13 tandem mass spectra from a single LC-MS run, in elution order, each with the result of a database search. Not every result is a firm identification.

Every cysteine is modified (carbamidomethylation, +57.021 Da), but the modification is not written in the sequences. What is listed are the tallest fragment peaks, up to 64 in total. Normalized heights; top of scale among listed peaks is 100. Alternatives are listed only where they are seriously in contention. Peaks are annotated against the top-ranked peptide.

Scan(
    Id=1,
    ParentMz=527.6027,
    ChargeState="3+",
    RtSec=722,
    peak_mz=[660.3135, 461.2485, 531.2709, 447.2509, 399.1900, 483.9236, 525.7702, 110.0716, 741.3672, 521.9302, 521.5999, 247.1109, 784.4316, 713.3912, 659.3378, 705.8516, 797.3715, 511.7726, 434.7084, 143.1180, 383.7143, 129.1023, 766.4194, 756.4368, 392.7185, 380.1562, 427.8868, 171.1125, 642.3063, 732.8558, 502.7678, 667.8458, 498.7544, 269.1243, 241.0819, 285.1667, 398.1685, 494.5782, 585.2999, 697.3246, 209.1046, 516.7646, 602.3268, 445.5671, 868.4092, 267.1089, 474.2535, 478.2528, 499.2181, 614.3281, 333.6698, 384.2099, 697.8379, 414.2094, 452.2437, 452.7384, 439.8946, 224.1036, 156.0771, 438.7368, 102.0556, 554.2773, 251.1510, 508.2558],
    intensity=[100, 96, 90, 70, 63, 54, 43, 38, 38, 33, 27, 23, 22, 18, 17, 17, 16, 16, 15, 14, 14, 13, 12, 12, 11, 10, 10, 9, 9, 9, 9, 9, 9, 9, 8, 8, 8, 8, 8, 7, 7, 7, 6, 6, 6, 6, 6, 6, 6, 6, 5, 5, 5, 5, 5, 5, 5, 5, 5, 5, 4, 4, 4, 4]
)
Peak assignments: y2 +PM at 247.1109; y4 +AR at 474.2535; y5 +G at 531.2709; y6 +E at 660.3135; y7 +H at 797.3715; y7^2 at 399.1900; y8 +A at 868.4092; y8^2 at 434.7084; y9^2 +K at 498.7544; y11^3 +RE at 427.8868; y12^2 +E at 705.8516; y13^2 +A at 741.3672; y13^3 at 494.5782; b2 +VA at 171.1125; b5 +ERE at 585.2999; b6 +K at 713.3912; b7 +A at 784.4316; b7^2 at 392.7185; b8^2 +H at 461.2485; b9^2 +E at 525.7702; b10^2 +G at 554.2773; b12^2 +AR at 667.8458; y6-18 at 642.3063; y13-17^2 at 732.8558; b7-18 at 766.4194; b7-18^2 at 383.7143; b7-17^2 at 384.2099; b8-18^2 at 452.2437; b8-17^2 at 452.7384; b9-18^2 at 516.7646; b12-17^2 at 659.3378; a2 at 143.1180; a7 at 756.4368; parent-18^3 at 521.5999; parent-17^3 at 521.9302; int. AH at 209.1046; int. HE at 267.1089; int. GAR at 285.1667; int. EGAR at 414.2094; imm(E) at 102.0556; imm(H) at 110.0716
Candidate sequences:
1. VAEREKAHEGARPM (very strong)
Intensity explained: 76%; Cleavages seen: 10 of 13; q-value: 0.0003; Cleavage: one end was not made by the enzyme

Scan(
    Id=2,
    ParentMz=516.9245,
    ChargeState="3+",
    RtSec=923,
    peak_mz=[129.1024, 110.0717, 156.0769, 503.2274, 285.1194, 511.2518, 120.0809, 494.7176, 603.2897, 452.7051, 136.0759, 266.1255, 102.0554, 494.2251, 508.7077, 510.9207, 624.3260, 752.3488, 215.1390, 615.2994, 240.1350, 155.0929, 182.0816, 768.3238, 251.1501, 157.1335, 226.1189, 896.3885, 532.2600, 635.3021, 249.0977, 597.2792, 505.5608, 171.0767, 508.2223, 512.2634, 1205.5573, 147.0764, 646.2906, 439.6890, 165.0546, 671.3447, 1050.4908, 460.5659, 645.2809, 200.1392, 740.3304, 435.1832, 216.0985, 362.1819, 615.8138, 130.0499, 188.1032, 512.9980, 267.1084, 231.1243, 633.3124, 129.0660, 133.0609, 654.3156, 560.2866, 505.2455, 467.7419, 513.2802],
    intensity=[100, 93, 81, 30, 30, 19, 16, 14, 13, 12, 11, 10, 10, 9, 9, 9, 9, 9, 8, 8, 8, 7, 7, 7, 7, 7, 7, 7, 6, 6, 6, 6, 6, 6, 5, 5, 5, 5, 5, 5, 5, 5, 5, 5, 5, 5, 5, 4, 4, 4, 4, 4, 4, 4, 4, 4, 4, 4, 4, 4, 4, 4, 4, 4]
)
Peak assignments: y1 +H at 156.0769; y5 at 615.2994; y6 +H at 752.3488; y10 at 1205.5573; y10^2 at 603.2897; b8^2 at 467.7419; b9^2 +E at 532.2600; b11^2 +MA at 633.3124; y5-18 at 597.2792; b2-17 at 226.1189; parent-18^3 at 510.9207; parent-17^3 at 511.2518; imm(E) at 102.0554; imm(H) at 110.0717
Candidate sequences:
1. KNTPENLHEMAKH (very strong)
Intensity explained: 38%; Cleavages seen: 6 of 12; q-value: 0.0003; Cleavage: one end was not made by the enzyme

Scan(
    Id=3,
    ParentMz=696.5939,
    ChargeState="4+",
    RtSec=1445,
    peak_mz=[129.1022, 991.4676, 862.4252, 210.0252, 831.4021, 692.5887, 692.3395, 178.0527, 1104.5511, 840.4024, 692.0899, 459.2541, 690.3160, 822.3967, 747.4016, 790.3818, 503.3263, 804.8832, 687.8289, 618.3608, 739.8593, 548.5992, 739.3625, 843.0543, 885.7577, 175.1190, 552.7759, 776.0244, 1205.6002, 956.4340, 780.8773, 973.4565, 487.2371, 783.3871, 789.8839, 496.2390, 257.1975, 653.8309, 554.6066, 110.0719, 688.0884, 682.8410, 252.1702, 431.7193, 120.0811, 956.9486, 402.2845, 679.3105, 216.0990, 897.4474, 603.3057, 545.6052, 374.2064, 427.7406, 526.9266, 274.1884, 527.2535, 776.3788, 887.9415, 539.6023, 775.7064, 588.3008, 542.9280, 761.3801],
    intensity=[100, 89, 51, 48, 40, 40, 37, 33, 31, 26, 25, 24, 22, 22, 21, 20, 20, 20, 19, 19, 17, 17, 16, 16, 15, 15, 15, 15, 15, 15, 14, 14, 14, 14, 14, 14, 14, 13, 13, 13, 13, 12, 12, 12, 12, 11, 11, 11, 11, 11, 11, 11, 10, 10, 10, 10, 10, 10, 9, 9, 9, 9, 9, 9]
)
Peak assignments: y1 +R at 175.1190; y2 +V at 274.1884; y3 +K at 402.2845; y4 +T at 503.3263; y4^2 at 252.1702; y5 +D at 618.3608; y6 +E at 747.4016; y6^2 at 374.2064; y7 +D at 862.4252; y7^2 at 431.7193; y8 +E at 991.4676; y8^2 at 496.2390; y9 +I at 1104.5511; y9^2 at 552.7759; y10 +T at 1205.6002; y10^2 at 603.3057; y11^2 +T at 653.8309; y13^2 +TN at 761.3801; y14^2 +S at 804.8832; y17^2 +SSE at 956.4340; y21^3 at 775.7064; y23^3 +SD at 843.0543; y24^3 +K at 885.7577; b2 +KK at 257.1975; b2^2 at 129.1022; b4 +SD at 459.2541; b11^2 at 588.3008; b14^2 +STN at 739.3625; b15^2 +T at 789.8839; b15^3 at 526.9266; b16^2 +T at 840.4024; y8-18 at 973.4565; y8-18^2 at 487.2371; b8-18^2 at 427.7406; b15-18^2 at 780.8773; b16-18^2 at 831.4021; b17-18^2 at 887.9415; parent-18^4 at 692.0899; parent-17^4 at 692.3395; int. TN at 216.0990; parent-17^4 iso1 at 692.5887; b14^2 iso1 at 739.8593; b15^2 iso1 at 790.3818
Candidate sequences:
1. KKSDGVKESSESTNTTIEDEDTKVR (strong)
Intensity explained: 73%; Cleavages seen: 17 of 24

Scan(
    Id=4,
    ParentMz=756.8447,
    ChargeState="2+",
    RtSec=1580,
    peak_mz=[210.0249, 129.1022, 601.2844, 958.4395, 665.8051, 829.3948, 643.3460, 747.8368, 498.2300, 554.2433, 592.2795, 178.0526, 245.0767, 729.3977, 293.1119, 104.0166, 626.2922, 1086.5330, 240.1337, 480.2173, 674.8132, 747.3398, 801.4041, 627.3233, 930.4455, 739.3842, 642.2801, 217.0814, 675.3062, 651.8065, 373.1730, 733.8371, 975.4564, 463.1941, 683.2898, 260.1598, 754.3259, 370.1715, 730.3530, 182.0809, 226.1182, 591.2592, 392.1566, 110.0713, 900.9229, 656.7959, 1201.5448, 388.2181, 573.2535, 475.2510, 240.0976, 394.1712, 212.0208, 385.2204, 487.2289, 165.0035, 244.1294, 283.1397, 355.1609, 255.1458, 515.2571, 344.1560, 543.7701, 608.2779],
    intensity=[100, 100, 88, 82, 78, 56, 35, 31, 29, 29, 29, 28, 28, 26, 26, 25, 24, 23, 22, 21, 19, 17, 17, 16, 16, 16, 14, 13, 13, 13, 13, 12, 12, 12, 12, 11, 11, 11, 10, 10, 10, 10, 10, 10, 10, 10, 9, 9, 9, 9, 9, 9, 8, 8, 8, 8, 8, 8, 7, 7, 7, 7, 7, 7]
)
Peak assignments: y1 +Y at 182.0809; y4 +KDE at 554.2433; y5 +E at 683.2898; y6 +A at 754.3259; y10^2 at 642.2801; b3 +LDR at 385.2204; b5 +NQ at 627.3233; b7 +MA at 829.3948; b8 +E at 958.4395; b9 +K at 1086.5330; b9^2 at 543.7701; b10 +D at 1201.5448; b10^2 at 601.2844; b11^2 +E at 665.8051; y2-18 at 293.1119; b10-18^2 at 592.2795; b11-18^2 at 656.7959; a7 at 801.4041; a8 at 930.4455; parent-18^2 at 747.3398; parent-17^2 at 747.8368; int. DE-28 at 217.0814; int. KD at 244.1294; int. DE at 245.0767; int. EKD-18 at 355.1609; int. EKD at 373.1730
Candidate sequences:
1. LDRNQMAEKDEY via the M+1 peak (very strong)
Intensity explained: 49%; Cleavages seen: 9 of 11; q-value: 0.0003

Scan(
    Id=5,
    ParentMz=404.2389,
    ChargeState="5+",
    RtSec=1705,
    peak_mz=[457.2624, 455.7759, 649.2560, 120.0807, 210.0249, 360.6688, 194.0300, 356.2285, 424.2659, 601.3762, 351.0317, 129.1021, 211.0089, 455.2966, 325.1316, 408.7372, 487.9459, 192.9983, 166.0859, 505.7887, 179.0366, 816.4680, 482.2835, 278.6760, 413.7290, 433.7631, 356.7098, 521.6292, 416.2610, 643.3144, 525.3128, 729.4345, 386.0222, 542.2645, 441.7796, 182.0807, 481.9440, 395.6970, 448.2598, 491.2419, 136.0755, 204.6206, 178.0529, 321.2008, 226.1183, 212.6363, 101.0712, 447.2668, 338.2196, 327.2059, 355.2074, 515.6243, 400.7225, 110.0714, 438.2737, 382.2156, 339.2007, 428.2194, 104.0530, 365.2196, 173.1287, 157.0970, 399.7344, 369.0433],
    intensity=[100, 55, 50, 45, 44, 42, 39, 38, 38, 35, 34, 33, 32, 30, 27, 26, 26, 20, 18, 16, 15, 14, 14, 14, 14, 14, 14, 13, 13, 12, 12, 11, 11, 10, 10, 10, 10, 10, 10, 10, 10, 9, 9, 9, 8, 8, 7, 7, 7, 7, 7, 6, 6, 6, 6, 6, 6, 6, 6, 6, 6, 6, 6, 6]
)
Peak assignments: y4 at 416.2610; y6 +GK at 601.3762; y7 +Q at 729.4345; y7^2 at 365.2196; y8 +S at 816.4680; y8^2 at 408.7372; y9^2 +P at 457.2624; y10^2 +P at 505.7887; y14^3 at 487.9459; y15^3 +T at 521.6292; b3 +KNI at 356.2285; b4 +V at 455.2966; b5^2 +T at 278.6760; b6^2 +P at 327.2059; b8^2 +RT at 455.7759; y7-17^2 at 356.7098; y8-18^2 at 399.7344; y9-18^2 at 448.2598; b2-17 at 226.1183; b3-18 at 338.2196; b3-17 at 339.2007; b4-17 at 438.2737; b8-17^2 at 447.2668; int. TPR at 355.2074; imm(Q) at 101.0712
Candidate sequences:
1. KNIVTPRTPPPSQGKGR(me)GL (strong)
Intensity explained: 42%; Cleavages seen: 11 of 18

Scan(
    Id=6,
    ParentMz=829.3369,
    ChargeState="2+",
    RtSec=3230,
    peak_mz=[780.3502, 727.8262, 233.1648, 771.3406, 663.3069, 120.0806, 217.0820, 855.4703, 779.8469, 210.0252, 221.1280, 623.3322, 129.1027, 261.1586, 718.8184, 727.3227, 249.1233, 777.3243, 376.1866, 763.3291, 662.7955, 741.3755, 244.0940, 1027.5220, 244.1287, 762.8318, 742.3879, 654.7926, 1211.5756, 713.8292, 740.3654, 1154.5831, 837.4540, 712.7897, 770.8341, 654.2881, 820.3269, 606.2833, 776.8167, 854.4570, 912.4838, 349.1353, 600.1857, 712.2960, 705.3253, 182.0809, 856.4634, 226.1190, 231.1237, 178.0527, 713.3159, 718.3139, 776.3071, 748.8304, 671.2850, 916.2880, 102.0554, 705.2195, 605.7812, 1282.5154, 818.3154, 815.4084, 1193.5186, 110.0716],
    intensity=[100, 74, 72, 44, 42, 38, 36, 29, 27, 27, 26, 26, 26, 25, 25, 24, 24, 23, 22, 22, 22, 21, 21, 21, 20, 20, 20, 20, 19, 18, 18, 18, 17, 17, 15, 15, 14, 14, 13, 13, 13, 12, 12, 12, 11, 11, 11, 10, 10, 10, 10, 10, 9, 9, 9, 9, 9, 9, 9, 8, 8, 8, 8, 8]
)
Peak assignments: y3 +NES at 349.1353; y8 at 916.2880; b2 +LF at 261.1586; b3 +D at 376.1866; b6 +KHT at 742.3879; b7 +L at 855.4703; b8 +G at 912.4838; b9 +D at 1027.5220; b12^2 +S(ph)DN at 712.2960; b13^2 +E at 776.8167; y2-18 at 217.0820; y8-98 at 818.3154; b5-18 at 623.3322; b7-18 at 837.4540; b11-98 at 1211.5756; b11-98^2 at 606.2833; b12-98^2 at 663.3069; b13-98^2 at 727.8262; a2 at 233.1648; parent-98^2 at 780.3502; parent-18^2 at 820.3269; int. NE at 244.0940; int. DK at 244.1287; imm(E) at 102.0554; imm(H) at 110.0716; imm(F) at 120.0806; b13^2 iso1 at 777.3243
Candidate sequences:
1. LFDKHTLGDS(ph)DNES (very strong)
Intensity explained: 54%; Cleavages seen: 9 of 13

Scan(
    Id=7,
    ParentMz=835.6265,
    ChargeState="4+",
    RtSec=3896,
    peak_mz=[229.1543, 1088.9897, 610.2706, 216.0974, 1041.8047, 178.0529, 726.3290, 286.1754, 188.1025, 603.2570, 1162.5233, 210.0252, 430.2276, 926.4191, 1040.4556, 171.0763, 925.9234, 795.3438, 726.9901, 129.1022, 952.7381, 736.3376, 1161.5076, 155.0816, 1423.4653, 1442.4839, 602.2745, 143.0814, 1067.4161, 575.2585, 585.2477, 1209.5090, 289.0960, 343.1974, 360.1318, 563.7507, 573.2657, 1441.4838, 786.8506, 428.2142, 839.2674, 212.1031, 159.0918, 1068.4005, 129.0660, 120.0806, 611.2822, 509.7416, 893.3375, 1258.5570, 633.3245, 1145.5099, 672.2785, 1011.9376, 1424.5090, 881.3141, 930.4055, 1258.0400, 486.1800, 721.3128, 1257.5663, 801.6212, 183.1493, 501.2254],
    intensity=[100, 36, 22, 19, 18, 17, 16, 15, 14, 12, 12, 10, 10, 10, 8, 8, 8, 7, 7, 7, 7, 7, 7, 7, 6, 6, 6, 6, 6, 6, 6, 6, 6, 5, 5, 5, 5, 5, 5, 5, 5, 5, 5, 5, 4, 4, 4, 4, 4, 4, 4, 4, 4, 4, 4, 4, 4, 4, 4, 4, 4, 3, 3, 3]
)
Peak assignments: y6 at 610.2706; y8 +GQ at 795.3438; y13 at 1209.5090; y18^2 at 925.9234; y20^2 +GN(deam) at 1011.9376; y21^2 +G at 1040.4556; y22^2 +P at 1088.9897; y22^3 at 726.3290; y32^3 at 1041.8047; b2 +NT at 216.0974; b6 at 573.2657; b7 +Y at 736.3376; b10^2 +PGQ at 509.7416; b12 +GS at 1162.5233; y7-17 at 721.3128; b10-17^2 at 501.2254; b12-17 at 1145.5099; a2 at 188.1025; int. PGG at 212.1031; imm(W) at 159.0918; y18^2 iso1 at 926.4191
Candidate sequences:
1. NTGGSRYPGQGSPGGN(deam)RYPPQGGGGWGQPHGGGW via the M+1 peak (moderate)
2. NTGGSRYPGQGSPGGNRYPPQ(deam)GGGGWGQPHGGGW via the M+1 peak (very weak)

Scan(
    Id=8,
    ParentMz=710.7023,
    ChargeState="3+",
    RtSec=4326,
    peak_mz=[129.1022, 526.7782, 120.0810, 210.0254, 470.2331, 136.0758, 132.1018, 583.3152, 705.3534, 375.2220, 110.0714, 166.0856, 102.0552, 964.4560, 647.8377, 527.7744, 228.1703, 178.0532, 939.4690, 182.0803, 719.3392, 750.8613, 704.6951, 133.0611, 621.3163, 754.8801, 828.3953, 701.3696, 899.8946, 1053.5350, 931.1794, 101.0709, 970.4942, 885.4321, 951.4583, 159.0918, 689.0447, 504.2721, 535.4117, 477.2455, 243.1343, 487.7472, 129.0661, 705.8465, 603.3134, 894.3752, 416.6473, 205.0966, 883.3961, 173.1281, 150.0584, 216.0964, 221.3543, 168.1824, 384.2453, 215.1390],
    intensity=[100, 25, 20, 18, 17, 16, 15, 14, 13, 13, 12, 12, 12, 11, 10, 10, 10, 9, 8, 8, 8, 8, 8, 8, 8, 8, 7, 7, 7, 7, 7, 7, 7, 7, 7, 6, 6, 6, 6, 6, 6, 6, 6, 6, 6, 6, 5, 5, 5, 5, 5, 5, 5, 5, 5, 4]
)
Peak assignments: y1 +L at 132.1018; y3 +KD at 375.2220; y5 +M(ox)V at 621.3163; y8 +EDV at 964.4560; y16^2 at 951.4583; b2 +VK at 228.1703; b8 at 939.4690; b8^2 at 470.2331; b9^2 +I at 526.7782; b10^2 +I at 583.3152; b11^2 +E at 647.8377; b12^2 +D at 705.3534; b13^2 +V at 754.8801; b14^2 +M(ox) at 828.3953; y5-18 at 603.3134; parent-17^3 at 704.6951; imm(E) at 102.0552; imm(H) at 110.0714
Candidate sequences:
1. VKHTRDSDIIEDVM(ox)VKDL via the M+1 peak (very strong)
Intensity explained: 35%; Cleavages seen: 10 of 17; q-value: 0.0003

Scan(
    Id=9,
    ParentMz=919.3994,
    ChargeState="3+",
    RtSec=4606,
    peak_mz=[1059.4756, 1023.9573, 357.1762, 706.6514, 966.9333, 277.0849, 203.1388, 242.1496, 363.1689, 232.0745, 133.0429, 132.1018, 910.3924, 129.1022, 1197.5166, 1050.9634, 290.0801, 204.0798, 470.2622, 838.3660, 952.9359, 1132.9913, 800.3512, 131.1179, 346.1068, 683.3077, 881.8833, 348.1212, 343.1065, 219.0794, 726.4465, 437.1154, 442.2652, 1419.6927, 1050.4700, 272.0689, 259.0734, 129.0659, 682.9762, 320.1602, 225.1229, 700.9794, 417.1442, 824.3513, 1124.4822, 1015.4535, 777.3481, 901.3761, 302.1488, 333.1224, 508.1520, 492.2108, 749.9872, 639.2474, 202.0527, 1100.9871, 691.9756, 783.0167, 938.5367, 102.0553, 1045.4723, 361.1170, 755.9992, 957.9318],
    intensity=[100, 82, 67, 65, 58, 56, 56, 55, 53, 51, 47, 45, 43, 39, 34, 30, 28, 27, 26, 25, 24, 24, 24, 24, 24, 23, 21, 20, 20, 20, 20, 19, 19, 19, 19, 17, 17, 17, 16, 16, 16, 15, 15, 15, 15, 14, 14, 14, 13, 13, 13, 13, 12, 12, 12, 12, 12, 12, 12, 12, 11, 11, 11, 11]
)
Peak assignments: y1 +L at 132.1018; y2 +A at 203.1388; y3 +C at 363.1689; y4 +E at 492.2108; y5 +M(ox) at 639.2474; b2 +LQ at 242.1496; b3 +D at 357.1762; b4 +I at 470.2622; b6 +KK at 726.4465; b8 +PD at 938.5367; b13^2 at 838.3660; b14^2 +S at 881.8833; b15^2 +G at 910.3924; b16^2 +L at 966.9333; b17^2 +N at 1023.9573; b18^2 +A at 1059.4756; b19^2 +M(ox) at 1132.9913; b20^2 +E at 1197.5166; b2-17 at 225.1229; b16-18^2 at 957.9318; b18-18^2 at 1050.4700; b18-17^2 at 1050.9634; b19-17^2 at 1124.4822; a4 at 442.2652; int. CA-28 at 204.0798; int. AM(ox) at 219.0794; int. CA at 232.0745; int. M(ox)E-18 at 259.0734; int. EC-18 at 272.0689; int. M(ox)E at 277.0849; int. EC at 290.0801; int. NAM(ox) at 333.1224; int. ECA-18 at 343.1065; int. W(diox)E at 348.1212; int. ECA at 361.1170; int. M(ox)EC at 437.1154; int. AM(ox)EC at 508.1520; imm(E) at 102.0553; imm(C(cam)) at 133.0429
Candidate sequences:
1. LQDIKKPDCDDW(diox)ESGLNAM(ox)ECAL (strong)
Intensity explained: 72%; Cleavages seen: 15 of 22

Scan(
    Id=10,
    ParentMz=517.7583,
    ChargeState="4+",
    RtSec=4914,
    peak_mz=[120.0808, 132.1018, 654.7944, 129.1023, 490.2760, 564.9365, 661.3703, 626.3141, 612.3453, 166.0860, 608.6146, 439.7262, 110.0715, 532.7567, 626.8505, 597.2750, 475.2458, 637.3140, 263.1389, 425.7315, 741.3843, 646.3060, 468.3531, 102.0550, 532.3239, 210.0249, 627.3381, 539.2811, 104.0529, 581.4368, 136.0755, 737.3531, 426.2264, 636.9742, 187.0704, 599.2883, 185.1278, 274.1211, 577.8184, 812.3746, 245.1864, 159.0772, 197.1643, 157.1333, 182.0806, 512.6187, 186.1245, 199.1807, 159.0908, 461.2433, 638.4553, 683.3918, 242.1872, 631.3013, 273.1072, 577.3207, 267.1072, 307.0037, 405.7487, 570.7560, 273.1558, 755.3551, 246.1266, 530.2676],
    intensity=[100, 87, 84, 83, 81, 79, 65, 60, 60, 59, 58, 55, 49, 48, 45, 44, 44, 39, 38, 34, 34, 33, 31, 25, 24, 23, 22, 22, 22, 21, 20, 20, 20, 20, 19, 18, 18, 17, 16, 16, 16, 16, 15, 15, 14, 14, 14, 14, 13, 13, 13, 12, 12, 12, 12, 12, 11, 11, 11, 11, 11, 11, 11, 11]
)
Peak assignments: y1 +L at 132.1018; y2 +L at 245.1864; y4 +RM at 532.3239; y5 +E at 661.3703; b5 at 612.3453; b6 +E at 741.3843; b7^2 +H at 439.7262; b8^2 +A at 475.2458; b9^2 +N(deam) at 532.7567; b10^2 +E at 597.2750; b11^2 +D at 654.7944; b14^3 +VER at 564.9365; b15^3 +M at 608.6146; b16^3 +L at 646.3060; int. AN(deam)-28 at 159.0772; int. AN(deam) at 187.0704; int. EH at 267.1072; imm(E) at 102.0550; imm(M) at 104.0529; imm(H) at 110.0715
Candidate sequences:
1. LRNIDEHAN(deam)EDVERMLL (very strong)
Intensity explained: 44%; Cleavages seen: 12 of 16; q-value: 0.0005

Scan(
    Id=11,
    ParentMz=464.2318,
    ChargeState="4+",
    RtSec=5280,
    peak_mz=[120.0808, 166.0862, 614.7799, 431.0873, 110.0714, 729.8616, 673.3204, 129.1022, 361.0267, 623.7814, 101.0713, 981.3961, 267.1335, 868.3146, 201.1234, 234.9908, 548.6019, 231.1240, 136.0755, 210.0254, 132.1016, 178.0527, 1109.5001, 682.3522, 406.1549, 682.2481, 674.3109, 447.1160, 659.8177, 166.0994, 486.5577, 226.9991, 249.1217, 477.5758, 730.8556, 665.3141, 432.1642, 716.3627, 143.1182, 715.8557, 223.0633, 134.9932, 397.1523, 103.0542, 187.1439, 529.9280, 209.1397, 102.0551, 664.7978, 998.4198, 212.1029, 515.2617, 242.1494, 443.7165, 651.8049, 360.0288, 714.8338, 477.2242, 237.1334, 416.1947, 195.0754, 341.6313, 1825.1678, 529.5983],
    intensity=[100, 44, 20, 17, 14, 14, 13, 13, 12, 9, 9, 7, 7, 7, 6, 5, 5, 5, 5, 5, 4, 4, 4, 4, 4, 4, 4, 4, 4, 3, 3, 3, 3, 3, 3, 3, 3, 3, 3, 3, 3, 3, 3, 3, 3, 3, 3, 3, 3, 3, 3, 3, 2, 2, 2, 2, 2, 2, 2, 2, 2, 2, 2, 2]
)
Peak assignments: y1 +F at 166.0862; y2 +T at 267.1335; b3 +CDR at 432.1642; b5 +YS at 682.2481; b5^2 at 341.6313; b6^2 +E at 406.1549; b7 +G at 868.3146; b8 +I at 981.3961; b9 +K at 1109.5001; b10^2 +H at 623.7814; b10^3 at 416.1947; b11^2 +V at 673.3204; b12^2 +L at 729.8616; b13^3 +Q at 529.5983; y2-18 at 249.1217; b6-18^2 at 397.1523; b10-18^2 at 614.7799; b11-17^2 at 664.7978; int. HV-28 at 209.1397; int. HV at 237.1334; int. LQ at 242.1494; imm(Q) at 101.0713; imm(E) at 102.0551; imm(H) at 110.0714; imm(F) at 120.0808; imm(Y) at 136.0755; b13^3 iso1 at 529.9280
Candidate sequences:
1. CDRYSEGIKHVLQTF via the M+1 peak (very strong)
Intensity explained: 65%; Cleavages seen: 11 of 14; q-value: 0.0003

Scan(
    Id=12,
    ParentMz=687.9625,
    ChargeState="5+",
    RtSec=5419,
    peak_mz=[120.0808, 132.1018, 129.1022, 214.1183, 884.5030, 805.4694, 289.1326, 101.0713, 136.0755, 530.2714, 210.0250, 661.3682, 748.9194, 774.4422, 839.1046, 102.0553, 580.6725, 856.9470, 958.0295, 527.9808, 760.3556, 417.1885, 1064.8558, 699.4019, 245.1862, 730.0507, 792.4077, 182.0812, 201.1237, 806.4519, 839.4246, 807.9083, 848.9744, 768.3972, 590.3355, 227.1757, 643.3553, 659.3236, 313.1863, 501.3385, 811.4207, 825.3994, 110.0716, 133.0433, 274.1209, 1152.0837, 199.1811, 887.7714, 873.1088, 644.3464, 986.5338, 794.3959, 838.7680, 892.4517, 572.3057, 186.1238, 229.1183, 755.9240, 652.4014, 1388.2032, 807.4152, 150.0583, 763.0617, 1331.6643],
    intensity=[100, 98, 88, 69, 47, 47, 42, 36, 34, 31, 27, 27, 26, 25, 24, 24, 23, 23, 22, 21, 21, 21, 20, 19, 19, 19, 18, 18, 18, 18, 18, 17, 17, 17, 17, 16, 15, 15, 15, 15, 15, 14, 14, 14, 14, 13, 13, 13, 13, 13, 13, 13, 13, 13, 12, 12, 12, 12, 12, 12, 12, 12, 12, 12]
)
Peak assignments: y1 +L at 132.1018; y2 +I at 245.1862; y4 +KQ at 501.3385; y5 +C at 661.3682; y6 +I at 774.4422; b2 +VN at 214.1183; b3 +V at 313.1863; b14^2 at 748.9194; b15^2 +I at 805.4694; b16^2 +S at 848.9744; b17^2 +A at 884.5030; b18^2 +F at 958.0295; b19^2 +G at 986.5338; b21^3 +TD at 730.0507; b22^2 +D at 1152.0837; b22^3 at 768.3972; b25^3 +QTE at 887.7714; y2-18 at 227.1757; y5-17 at 644.3464; y14-18^2 at 825.3994; a2 at 186.1238; int. IS at 201.1237; int. DL at 229.1183; int. IC at 274.1209; int. CK at 289.1326; int. CKQ at 417.1885; int. ICKQ at 530.2714; imm(Q) at 101.0713; imm(E) at 102.0553; imm(F) at 120.0808; imm(C(cam)) at 133.0433
Candidate sequences:
1. VNVSKGQVAKKEDLISAFGTDDQTEICKQIL via the M+1 peak (strong)
Intensity explained: 58%; Cleavages seen: 15 of 30; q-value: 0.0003

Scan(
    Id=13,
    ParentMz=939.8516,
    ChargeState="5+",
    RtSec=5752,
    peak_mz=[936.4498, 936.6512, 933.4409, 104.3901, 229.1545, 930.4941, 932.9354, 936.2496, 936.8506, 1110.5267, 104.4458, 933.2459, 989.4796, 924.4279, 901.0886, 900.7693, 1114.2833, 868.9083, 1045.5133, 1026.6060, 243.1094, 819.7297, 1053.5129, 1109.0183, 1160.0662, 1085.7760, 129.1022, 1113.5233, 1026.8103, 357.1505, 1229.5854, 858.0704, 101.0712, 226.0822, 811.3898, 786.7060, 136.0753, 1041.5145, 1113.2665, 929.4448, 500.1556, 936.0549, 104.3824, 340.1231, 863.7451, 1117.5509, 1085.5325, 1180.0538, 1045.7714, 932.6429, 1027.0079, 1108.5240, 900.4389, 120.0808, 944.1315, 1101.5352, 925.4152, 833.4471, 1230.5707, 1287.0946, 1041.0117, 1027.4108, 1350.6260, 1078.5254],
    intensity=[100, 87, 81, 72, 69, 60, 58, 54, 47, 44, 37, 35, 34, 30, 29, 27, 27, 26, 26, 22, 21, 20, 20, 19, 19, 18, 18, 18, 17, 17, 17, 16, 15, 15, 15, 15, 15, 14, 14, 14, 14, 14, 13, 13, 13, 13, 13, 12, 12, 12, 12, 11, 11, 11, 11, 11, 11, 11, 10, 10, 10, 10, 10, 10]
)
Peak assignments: y2 +PL at 229.1545; y8 at 833.4471; y14^2 at 811.3898; y15^2 +D at 868.9083; y16^2 +Q at 932.9354; y17^2 +I at 989.4796; y18^2 +Q at 1053.5129; y19^2 +N at 1110.5267; y20^2 +V at 1160.0662; b2 +QN at 243.1094; b3 +N at 357.1505; b22^3 at 863.7451; b24^3 +QI at 944.1315; y16-17^2 at 924.4279; y19-64^2 at 1078.5254; y19-18^2 at 1101.5352; b2-17 at 226.0822; b3-17 at 340.1231; b4-17 at 500.1556; b20-17^2 at 1180.0538; b21-17^2 at 1229.5854; b23-17^2 at 1350.6260; a1 at 101.0712; parent-18^5 at 936.0549; parent-17^5 at 936.2496; y16^2 iso1 at 933.4409; parent-17^5 iso1 at 936.4498; parent-17^5 iso2 at 936.6512; parent-17^5 iso3 at 936.8506
Candidate sequences:
1. QNNCGETEQDTEKMKKILEVVNQIQDEERM(ox)VQSQKSSSPL via the M+1 peak (strong)
Intensity explained: 56%; Cleavages seen: 11 of 39; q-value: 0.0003

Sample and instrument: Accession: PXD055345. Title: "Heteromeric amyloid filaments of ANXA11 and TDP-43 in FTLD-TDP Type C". Sample species: Homo sapiens. Sarkosyl-insoluble filaments were extracted from cortex of individuals with FTLD-TDP Type C and analysed by chymotryptic peptide mass spectrometry. The aim was to identify the proteins that make up the filaments, including ANXA11 together with TDP-43. Runs are STAGE-tip peptide fractions from two individuals. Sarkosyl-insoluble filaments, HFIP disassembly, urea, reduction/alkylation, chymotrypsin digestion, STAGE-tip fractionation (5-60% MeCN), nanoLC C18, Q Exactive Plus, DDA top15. Sample conditions: material: prefrontal cortex, sarkosyl-insoluble filament extract; clinical group: FTLD-TDP type C; extract: sarkosyl-insoluble, chymotrypsin digest; fraction: 1. Protease for the digest: chymotrypsin. Recorded with HCD fragmentation (instrument: Q Exactive Plus).